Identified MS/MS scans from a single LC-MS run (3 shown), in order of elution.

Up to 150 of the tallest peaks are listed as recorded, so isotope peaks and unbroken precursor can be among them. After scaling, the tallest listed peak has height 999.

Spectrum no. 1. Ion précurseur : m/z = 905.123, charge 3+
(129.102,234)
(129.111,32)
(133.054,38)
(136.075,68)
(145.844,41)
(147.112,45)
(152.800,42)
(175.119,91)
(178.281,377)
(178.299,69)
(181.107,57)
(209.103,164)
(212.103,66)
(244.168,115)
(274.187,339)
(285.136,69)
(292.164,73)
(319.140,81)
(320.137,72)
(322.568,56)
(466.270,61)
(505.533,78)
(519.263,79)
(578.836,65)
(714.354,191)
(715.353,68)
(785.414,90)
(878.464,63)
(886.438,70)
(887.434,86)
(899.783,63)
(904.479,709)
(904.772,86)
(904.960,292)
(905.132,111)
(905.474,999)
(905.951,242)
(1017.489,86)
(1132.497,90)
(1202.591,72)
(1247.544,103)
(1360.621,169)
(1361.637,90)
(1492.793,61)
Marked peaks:
y1	175.119
y2	274.187
y6	714.354
y8	886.438
y9	1017.489
y10	1132.497
y11	1247.544
y12	1360.621
b2	209.103
b3-18	320.137
b5-18	519.263
a2	181.107
int YK	292.164
Imm-Y	136.075
y6 isotope	715.353
y8 isotope	887.434
Assignment: HAEKAPTNIVYKIDDMTAPPMDVR as its M+1 isotope [strong]

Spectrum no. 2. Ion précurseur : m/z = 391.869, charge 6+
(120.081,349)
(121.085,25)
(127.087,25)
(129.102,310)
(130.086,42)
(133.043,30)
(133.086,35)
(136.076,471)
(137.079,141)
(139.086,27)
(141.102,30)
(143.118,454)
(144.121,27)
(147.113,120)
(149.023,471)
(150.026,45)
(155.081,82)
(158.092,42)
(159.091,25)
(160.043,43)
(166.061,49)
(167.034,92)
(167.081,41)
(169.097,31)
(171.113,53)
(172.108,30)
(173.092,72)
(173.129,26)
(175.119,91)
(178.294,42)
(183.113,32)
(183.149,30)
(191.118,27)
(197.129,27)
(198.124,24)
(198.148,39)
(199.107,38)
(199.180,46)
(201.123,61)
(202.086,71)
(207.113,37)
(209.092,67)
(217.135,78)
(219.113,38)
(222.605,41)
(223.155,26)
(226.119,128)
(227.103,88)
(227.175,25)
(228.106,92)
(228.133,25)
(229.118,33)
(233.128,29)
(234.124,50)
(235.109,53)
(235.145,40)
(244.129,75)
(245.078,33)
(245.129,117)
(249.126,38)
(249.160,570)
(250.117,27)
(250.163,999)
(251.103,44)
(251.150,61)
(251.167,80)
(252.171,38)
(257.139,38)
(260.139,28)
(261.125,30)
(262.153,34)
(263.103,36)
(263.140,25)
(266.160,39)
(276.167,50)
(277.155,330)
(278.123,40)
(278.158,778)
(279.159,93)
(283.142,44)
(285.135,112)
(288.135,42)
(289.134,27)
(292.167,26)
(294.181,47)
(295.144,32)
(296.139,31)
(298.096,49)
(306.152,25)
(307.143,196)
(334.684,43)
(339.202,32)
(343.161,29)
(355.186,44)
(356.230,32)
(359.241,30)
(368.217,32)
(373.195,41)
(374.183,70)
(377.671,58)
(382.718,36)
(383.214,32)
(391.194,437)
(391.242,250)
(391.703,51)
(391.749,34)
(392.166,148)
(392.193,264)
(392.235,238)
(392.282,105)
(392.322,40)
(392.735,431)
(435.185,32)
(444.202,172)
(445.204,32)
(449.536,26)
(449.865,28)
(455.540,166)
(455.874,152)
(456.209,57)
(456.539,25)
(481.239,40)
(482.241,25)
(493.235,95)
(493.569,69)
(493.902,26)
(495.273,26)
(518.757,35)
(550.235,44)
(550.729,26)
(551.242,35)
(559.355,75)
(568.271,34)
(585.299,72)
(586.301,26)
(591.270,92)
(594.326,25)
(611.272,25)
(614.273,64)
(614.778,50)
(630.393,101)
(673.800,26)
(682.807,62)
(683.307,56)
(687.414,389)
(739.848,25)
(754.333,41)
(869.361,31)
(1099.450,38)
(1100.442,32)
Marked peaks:
y1	147.113
y2	307.143
y3	444.202
y3^2+	222.605
y4	591.270
y4^2+	296.139
y5	754.333
y5^2+	377.671
y6	869.361
y6^2+	435.185
y8	1099.450
y8^2+	550.235
y9^2+	614.273
y10^2+	682.807
y10^3+	455.540
y11^3+	493.235
b2	171.113
y1-18	129.102
y1-17	130.086
y2-18	289.134
y10-18^2+	673.800
b4-18^2+	198.124
a2	143.118
precursor^6+	391.703
int LND	343.161
int LNK	356.230
Imm-F	120.081
Imm-C(cam)	133.043
Imm-Y	136.076
Imm-F isotope	121.085
Imm-Y isotope	137.079
a2 isotope	144.121
y3 isotope	445.204
y10^3+ isotope	455.874
y10^3+ 2nd isotope	456.209
y10^3+ 3rd isotope	456.539
y11^3+ isotope	493.569
y11^3+ 2nd isotope	493.902
y9^2+ isotope	614.778
y10^2+ isotope	683.307
Assignment: GLNKLNDLLHKTEDYFHC[Carbamidomethyl]K as its M+1 isotope [very strong]

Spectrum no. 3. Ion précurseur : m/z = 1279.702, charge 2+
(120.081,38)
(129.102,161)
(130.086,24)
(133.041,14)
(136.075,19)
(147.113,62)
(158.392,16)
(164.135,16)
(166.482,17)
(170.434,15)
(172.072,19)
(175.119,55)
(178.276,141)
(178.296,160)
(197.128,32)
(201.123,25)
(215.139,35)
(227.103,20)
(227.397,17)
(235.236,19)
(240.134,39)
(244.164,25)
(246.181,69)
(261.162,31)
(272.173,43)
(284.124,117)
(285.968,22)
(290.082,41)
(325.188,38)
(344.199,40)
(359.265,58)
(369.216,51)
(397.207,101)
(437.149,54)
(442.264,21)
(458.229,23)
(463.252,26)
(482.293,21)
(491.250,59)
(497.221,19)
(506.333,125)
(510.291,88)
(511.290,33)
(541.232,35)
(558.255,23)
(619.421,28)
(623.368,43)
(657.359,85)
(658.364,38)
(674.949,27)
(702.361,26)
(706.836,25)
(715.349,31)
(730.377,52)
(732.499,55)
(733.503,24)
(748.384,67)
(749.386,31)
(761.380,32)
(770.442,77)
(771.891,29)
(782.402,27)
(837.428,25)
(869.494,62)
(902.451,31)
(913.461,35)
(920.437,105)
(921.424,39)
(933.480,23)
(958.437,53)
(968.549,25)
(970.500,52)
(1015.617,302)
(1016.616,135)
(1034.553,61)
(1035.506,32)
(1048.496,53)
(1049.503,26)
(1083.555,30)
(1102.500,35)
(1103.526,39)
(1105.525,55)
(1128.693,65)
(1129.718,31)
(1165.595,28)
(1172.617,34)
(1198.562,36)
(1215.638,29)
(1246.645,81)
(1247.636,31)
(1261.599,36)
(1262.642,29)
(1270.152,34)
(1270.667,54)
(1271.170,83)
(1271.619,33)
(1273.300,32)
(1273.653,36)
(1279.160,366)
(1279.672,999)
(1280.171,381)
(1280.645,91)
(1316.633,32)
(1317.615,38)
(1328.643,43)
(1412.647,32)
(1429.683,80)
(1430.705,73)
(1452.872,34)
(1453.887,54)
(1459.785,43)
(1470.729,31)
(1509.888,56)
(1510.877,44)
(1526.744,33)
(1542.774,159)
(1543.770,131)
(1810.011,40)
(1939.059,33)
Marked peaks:
y1	147.113
y2	246.181
y3	359.265
y4	506.333
y5	619.421
y6	732.499
y9	1015.617
y10	1128.693
y13	1452.872
y14	1509.888
y17	1810.011
y18	1939.059
b2	215.139
b4	491.250
b6	748.384
b8	920.437
b9	1048.496
b10	1105.525
b12	1316.633
b13	1429.683
b13^2+	715.349
b14	1542.774
b14^2+	771.891
b17^2+	913.461
y1-18	129.102
y1-17	130.086
b2-18	197.128
b3-18	344.199
b6-18	730.377
b13-17	1412.647
b13-17^2+	706.836
a4	463.252
int PAD	284.124
int PNI	325.188
int IPAD	397.207
int PADII	510.291
int PADIIF	657.359
Imm-F	120.081
int PADII isotope	511.290
int PADIIF isotope	658.364
y6 isotope	733.503
b6 isotope	749.386
y9 isotope	1016.616
b9 isotope	1049.503
y13 isotope	1453.887
b14 isotope	1543.770
Assignment: ITFEKEGDQGPNIIPADIIFIVK as its M+1 isotope [very strong]

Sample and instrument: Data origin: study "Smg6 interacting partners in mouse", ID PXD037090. Origin (species): Mus musculus. Conditions of this sample: material: chromatoid body from testis; genotype: control (Smg6 floxed, Ngn3-Cre negative); extract: DDX4 immunoprecipitation (chromatoid body isolation). enzyme=trypsin. Acquired on LTQ Orbitrap Elite with HCD.